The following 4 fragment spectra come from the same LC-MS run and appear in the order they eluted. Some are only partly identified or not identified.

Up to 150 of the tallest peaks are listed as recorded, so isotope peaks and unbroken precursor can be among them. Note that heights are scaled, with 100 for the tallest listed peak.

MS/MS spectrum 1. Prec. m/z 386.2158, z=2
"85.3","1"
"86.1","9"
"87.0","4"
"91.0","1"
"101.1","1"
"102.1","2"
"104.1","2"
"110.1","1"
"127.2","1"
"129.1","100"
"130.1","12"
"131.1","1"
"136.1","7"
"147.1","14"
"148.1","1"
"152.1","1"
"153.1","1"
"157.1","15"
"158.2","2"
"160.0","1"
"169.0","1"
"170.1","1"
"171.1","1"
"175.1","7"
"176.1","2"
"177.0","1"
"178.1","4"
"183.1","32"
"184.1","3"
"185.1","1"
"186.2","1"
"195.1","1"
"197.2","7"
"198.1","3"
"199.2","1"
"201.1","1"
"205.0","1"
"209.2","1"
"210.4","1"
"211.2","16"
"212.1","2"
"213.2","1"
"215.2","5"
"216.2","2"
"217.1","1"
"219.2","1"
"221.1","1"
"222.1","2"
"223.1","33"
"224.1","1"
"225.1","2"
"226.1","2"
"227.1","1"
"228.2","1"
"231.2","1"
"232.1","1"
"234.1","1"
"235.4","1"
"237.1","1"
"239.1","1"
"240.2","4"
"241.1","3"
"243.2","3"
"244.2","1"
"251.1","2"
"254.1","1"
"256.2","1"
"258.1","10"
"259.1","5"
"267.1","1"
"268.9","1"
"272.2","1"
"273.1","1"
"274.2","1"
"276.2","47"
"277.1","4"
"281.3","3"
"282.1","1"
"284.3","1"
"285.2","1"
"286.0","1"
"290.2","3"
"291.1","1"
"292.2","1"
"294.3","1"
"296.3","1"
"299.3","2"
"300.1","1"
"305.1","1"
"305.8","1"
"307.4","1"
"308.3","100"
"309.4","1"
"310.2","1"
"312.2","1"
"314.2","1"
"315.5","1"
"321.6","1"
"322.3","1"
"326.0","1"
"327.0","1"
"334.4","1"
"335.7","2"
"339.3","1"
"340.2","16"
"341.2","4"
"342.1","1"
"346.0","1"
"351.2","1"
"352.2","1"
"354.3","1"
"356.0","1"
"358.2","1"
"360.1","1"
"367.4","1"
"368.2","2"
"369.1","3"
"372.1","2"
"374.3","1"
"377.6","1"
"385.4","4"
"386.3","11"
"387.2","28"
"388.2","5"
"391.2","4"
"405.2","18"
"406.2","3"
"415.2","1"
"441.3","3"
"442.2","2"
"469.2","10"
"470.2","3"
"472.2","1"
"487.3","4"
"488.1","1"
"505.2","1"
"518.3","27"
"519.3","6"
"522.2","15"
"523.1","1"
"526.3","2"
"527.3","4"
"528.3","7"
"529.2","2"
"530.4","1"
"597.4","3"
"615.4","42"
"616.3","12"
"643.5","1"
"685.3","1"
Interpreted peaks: no assignments
Sequence: unidentified

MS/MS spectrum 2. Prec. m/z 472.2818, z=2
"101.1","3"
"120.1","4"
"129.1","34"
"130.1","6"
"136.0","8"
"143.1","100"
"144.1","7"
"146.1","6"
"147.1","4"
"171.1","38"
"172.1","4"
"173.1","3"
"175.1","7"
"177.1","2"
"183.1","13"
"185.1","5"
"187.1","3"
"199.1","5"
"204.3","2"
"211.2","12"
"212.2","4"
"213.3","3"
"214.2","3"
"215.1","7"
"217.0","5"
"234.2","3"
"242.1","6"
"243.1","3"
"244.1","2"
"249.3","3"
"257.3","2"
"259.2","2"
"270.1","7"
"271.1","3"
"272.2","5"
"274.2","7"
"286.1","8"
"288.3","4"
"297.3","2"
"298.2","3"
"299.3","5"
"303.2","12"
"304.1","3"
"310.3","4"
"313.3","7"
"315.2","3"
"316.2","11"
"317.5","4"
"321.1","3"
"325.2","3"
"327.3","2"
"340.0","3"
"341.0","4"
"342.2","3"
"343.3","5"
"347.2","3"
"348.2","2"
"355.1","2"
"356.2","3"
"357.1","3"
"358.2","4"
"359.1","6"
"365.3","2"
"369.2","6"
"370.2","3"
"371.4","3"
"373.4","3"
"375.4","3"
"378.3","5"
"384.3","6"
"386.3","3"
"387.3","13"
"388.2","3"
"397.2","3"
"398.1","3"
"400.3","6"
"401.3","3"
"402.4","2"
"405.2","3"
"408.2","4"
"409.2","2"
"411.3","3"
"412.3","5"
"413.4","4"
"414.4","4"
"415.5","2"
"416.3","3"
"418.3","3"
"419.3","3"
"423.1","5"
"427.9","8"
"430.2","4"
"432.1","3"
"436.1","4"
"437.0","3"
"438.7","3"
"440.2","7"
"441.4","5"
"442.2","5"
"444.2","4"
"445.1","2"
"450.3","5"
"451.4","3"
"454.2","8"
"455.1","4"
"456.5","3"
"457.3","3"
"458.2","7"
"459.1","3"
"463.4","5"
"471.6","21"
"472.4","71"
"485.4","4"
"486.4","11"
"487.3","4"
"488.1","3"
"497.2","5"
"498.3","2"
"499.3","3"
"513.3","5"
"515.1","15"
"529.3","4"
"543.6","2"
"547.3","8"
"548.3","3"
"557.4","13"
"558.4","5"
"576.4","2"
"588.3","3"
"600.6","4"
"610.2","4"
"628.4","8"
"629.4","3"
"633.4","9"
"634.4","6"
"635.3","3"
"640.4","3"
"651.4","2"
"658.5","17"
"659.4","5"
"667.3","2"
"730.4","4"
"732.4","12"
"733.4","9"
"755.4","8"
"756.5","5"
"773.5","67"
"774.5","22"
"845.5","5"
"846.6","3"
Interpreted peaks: 175.1 = y1, 288.3 = y2, 658.5 = y6, 773.5 = y7, 387.3 = y7(2+), 171.1 = b2, 286.1 = b3, 486.4 = b5, 755.4 = y7-18, 143.1 = a2, 487.3 = b5 iso1, 659.4 = y6 iso1, 774.5 = y7 iso1
Sequence: GLDLSVALR
Reliability: 0.85
Modified residues: none; Formula: C41H74N12O13

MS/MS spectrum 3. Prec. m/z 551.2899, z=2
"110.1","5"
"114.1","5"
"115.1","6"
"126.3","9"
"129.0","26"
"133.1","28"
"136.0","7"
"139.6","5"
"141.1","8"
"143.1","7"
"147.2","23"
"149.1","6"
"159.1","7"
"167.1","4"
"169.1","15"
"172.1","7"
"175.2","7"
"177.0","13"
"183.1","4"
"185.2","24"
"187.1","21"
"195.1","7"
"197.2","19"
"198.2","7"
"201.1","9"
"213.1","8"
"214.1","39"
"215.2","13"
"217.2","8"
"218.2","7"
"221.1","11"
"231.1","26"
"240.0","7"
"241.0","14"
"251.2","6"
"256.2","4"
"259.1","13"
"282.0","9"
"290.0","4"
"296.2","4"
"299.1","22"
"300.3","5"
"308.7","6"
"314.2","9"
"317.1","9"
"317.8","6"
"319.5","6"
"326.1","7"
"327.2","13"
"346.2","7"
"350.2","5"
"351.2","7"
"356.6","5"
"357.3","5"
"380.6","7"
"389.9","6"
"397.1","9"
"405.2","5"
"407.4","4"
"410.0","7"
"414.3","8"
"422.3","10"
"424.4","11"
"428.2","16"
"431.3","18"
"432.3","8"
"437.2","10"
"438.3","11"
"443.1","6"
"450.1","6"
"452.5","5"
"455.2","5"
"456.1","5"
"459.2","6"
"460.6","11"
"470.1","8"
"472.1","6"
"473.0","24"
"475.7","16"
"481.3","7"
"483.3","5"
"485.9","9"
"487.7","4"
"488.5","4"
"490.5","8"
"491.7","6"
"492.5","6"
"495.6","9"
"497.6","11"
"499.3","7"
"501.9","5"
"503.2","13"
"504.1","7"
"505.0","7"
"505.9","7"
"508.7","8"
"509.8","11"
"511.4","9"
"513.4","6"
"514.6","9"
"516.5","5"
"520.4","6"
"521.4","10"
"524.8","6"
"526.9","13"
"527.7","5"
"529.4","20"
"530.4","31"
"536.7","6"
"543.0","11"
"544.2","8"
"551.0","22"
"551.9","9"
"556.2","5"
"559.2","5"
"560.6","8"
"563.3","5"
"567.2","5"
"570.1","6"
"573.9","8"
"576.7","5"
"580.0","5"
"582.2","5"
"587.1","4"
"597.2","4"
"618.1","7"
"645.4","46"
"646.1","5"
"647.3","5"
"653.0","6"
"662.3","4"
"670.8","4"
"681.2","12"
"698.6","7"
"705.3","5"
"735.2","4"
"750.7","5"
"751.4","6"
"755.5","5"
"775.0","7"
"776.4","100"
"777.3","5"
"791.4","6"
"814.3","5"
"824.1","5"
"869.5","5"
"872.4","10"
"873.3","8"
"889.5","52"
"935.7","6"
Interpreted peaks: no assignments
Sequence: no reliable match

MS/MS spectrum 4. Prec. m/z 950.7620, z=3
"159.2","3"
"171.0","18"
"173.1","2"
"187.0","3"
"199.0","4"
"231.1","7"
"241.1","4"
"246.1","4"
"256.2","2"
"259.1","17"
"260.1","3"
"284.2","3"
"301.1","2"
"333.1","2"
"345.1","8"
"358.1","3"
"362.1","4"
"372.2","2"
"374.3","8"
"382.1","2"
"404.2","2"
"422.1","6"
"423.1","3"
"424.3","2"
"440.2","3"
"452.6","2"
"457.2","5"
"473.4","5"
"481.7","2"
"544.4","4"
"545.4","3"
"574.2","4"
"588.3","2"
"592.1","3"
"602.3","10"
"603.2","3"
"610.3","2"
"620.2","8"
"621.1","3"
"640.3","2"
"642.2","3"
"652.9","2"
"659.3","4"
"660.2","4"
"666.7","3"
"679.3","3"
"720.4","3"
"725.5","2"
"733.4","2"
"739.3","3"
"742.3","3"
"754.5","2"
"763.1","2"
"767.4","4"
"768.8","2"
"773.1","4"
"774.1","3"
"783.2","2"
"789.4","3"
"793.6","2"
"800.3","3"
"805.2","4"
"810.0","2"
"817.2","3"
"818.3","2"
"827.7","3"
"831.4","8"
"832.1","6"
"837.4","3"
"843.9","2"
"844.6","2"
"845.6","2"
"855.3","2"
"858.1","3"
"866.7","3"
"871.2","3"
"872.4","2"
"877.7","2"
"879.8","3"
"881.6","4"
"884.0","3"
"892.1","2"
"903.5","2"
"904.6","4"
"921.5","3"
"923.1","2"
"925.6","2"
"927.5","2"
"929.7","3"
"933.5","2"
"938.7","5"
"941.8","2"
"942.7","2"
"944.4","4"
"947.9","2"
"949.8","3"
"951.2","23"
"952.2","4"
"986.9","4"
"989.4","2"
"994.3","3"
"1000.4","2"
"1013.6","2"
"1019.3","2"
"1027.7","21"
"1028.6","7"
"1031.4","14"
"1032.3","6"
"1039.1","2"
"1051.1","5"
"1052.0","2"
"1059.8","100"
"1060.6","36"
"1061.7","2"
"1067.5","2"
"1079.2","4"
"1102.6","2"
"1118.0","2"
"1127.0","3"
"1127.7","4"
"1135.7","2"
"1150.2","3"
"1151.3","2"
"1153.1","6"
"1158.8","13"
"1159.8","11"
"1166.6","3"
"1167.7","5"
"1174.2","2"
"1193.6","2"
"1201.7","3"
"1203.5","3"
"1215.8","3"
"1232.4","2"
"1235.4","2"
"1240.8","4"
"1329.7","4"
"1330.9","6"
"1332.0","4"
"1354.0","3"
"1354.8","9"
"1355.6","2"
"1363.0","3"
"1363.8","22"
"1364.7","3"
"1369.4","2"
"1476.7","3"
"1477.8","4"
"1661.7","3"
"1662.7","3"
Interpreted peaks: no assignments
Sequence: no reliable match

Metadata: Cell pellets lysed in SDS/DTT buffer at 60 °C, TCA/acetone precipitation, filter-aided sample preparation with Trypsin/LysC digestion; 2D-LC-MS/MS, label-free, on an Orbitrap instrument. Protease: trypsin. Mass spectrometer LTQ Orbitrap Elite, fragmentation HCD. Fragments were measured at unit resolution, so match them within 0.5 m/z.